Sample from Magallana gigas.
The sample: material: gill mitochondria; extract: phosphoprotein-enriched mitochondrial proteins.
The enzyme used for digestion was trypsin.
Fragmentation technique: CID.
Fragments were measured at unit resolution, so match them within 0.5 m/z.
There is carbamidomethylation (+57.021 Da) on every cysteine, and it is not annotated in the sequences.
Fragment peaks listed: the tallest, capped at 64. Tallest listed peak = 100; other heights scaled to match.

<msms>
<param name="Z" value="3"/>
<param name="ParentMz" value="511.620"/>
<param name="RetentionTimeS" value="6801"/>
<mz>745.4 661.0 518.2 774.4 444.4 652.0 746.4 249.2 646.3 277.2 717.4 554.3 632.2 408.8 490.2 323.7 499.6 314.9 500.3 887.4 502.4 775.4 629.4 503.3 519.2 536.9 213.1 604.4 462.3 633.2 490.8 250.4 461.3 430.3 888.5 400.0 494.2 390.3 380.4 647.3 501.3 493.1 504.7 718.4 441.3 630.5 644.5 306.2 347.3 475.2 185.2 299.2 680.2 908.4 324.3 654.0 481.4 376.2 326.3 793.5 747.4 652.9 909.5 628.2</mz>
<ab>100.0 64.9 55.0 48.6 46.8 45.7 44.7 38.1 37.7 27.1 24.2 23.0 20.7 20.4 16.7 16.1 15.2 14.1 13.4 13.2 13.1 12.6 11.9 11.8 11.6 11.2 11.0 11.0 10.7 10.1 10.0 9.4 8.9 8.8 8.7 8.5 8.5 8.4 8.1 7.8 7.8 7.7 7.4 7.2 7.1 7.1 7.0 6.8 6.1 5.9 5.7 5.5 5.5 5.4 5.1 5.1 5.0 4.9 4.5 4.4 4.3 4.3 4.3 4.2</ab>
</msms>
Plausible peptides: {"LVLDLYGLQGNTAR": "99%"}
Modifications: none | Molecular formula: C68H113N19O21 | Calculated monoisotopic mass: 1531.8358 Da | Intensity explained: 48% | Bond coverage: 11 of 13 | Measured neutral mass: 1531.838 Da | Order taken from the database: L1-V2, A13-R14
Labelled peaks: y3 347.3 | y4 461.3 | y5 518.2 | y6 646.3 | y6 2+ 323.7 | y7 2+ 380.4 | y8 2+ 408.8 | y9 2+ 490.2 | y11 2+ 604.4 | y12 2+ 661.0 | b2 213.1 | b3 326.3 | b4 441.3 | b5 554.3 | b6 717.4 | b7 774.4 | b8 887.4 | b8 2+ 444.4 | b10 2+ 536.9 | b12 2+ 644.5 | a2 185.2 | y5 isotope 519.2 | y6 isotope 647.3 | b6 isotope 718.4 | b7 isotope 775.4 | b8 isotope 888.5